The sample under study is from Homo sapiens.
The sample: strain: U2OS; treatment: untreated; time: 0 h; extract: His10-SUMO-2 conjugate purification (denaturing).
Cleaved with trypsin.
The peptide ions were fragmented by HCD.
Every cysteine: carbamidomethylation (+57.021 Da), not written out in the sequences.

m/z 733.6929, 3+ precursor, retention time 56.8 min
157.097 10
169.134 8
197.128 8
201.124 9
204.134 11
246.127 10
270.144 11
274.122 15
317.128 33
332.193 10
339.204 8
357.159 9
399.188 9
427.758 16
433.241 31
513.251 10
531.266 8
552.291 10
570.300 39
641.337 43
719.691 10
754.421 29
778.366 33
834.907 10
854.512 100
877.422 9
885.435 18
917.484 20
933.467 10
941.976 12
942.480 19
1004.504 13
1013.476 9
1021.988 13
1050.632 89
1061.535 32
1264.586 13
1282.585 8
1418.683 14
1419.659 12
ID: (carb)-LCLTLHNNEGSYLAHTQGK - high, 99%
Modifications: carbamylation on the N-terminus
Theoretical neutral mass: 2198.0539 Da
Mass error: +1.4 ppm
Backbone bonds with an ion: 13 of 18
Protein: Splicing factor 3A subunit 2 (SF3A2, Q15428)
Residues: 58-76
Species: Homo sapiens
Observed mass: 2198.057 Da
Order not fixed by the main ion series: H6-E9, G10-S11, G18-K19
Peaks accounted for: 204.134 y2, 332.193 y3, 433.241 y4, 570.300 y5, 641.337 y6, 754.421 y7, 917.484 y8, 1061.535 y10, 778.366 y14 2+, 834.907 y15 2+, 885.435 y16 2+, 941.976 y17 2+, 1021.988 y18 2+, 157.097 b1, 317.128 b2, 1282.585 b11, 552.291 y5-H2O, 933.467 y17-NH3 2+, 1013.476 y18-NH3 2+, 513.251 b4-H2O, 246.127 internal CL-CO, 274.122 internal CL, 942.480 y17 2+ isotope